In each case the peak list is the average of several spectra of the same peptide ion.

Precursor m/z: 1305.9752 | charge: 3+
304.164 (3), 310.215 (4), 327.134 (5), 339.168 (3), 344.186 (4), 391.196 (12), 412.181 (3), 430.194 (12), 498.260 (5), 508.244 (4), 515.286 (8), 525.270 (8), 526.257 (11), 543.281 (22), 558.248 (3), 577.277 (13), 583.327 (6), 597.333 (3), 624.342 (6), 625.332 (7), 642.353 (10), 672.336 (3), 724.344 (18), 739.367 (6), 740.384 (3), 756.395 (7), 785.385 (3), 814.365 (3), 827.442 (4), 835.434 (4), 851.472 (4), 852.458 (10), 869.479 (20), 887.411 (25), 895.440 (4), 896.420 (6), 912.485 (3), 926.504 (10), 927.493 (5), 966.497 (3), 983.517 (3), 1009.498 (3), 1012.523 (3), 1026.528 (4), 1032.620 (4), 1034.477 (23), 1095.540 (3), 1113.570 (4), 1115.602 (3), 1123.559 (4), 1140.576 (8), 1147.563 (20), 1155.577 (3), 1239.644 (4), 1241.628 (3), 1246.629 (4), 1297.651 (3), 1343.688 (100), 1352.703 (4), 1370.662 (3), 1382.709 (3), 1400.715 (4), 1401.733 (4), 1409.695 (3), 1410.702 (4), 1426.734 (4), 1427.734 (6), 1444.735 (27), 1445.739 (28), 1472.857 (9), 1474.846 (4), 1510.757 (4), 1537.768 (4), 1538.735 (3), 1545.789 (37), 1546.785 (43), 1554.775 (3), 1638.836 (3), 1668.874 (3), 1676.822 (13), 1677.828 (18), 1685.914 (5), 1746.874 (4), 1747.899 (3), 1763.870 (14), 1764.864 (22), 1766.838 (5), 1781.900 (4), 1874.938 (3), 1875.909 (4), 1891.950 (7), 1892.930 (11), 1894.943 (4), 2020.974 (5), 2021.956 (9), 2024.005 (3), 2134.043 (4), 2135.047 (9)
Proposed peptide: SVENIVNIN[Deamidated]ESNLQQVLEQSMTTPVLFYFWSER
P(correct): 60%
Close rivals: SVENIVNINESN[Deamidated]LQQVLEQSMTTPVLFYFWSER (35%)
The peaks do not settle the modification site.
Protein: Chaperedoxin (cnoX, P77395)
Protein positions: 2-34
Protein's organism: Escherichia coli
Labelled peaks for the first candidate: y2 at 304.164 | PVL internal at 310.215 | y3 at 391.196 | b4-H2O at 412.181 | b4 at 430.194 | a5 at 515.286 | b5-H2O at 525.270 | b5-NH3 at 526.257 | b5 at 543.281 | y4 at 577.277 | b6-H2O at 624.342 | b6-NH3 at 625.332 | b6 at 642.353 | y10^2 at 672.336 | y5 at 724.344 | b7-NH3 at 739.367 | b7 at 756.395 | b8-H2O at 851.472 | b8-NH3 at 852.458 | b8 at 869.479 | y6 at 887.411 | b9-H2O at 966.497 | y7 at 1034.477 | b10-H2O at 1095.540 | y8 at 1147.563 | y9 at 1246.629 | y10 at 1343.688 | b13-H2O at 1409.695 | b13-NH3 at 1410.702 | y11-H2O at 1426.734 | y11-H2O 13C at 1427.734 | y11 at 1444.735 | y11 13C at 1445.739 | b14-H2O at 1537.768 | b14-NH3 at 1538.735 | y12 at 1545.789 | y12 13C at 1546.785 | y13 at 1676.822 | y13 13C at 1677.828 | y14 at 1763.870 | b16-H2O at 1764.864 | y16 at 2020.974 | y16 13C at 2021.956 | y17 at 2134.043 | b19-H2O at 2135.047

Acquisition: The sample comes from Escherichia coli. Fragmentation method: HCD.